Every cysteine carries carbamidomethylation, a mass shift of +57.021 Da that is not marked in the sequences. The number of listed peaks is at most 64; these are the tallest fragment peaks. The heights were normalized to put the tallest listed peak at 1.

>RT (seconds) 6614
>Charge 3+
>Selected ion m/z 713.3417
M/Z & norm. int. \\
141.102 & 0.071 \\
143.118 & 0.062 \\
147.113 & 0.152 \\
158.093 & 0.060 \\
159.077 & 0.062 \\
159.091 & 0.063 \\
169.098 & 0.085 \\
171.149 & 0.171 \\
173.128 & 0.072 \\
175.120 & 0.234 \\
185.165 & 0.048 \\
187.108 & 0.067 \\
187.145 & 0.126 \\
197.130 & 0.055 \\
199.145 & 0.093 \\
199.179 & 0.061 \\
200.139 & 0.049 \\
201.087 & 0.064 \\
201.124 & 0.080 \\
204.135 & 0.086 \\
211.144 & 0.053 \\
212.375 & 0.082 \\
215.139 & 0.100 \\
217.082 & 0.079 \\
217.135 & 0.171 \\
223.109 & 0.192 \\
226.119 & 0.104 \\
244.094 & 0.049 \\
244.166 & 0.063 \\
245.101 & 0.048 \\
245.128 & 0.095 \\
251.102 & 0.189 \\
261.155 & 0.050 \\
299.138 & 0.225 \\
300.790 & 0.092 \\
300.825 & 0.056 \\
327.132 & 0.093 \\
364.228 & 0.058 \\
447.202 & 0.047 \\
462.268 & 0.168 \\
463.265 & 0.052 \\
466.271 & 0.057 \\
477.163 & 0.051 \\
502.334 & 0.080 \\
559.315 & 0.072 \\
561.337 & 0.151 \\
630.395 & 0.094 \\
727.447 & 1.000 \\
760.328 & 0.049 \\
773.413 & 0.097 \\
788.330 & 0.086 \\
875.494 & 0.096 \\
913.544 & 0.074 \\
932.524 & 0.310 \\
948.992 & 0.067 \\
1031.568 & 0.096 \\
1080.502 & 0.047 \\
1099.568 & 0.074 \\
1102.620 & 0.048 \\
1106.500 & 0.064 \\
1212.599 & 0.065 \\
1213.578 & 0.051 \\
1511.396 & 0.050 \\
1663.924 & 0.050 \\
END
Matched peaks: 158.093 is y1-NH3+, 175.120 is y1+, 223.109 is a2+, 251.102 is b2+, 364.228 is y6++, 502.334 is y4+, 630.395 is y5+, 727.447 is y6+, 788.330 is b7+, 913.544 is y8+
ID: SYIGM(ox)GYYNCSVPQTILR [high, 90%]
Elemental formula: C94H144N24O29S2
Theoretical neutral mass: 2136.9972 Da
Intensity explained: 31%
Order taken from the database: S1-Y2, I3-Y7, Y8-C10, S11-V12, T15-L17

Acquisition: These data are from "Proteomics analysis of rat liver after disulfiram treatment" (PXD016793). The sample originates from Rattus norvegicus. Sample conditions: strain: Sprague-Dawley; material: liver; treatment: none (standard diet alone); dose: 0 mg/kg body weight; medium: standard diet; time: 12 weeks. Peptides were produced with trypsin as the protease. Mass spectrometer Q Exactive, fragmentation HCD.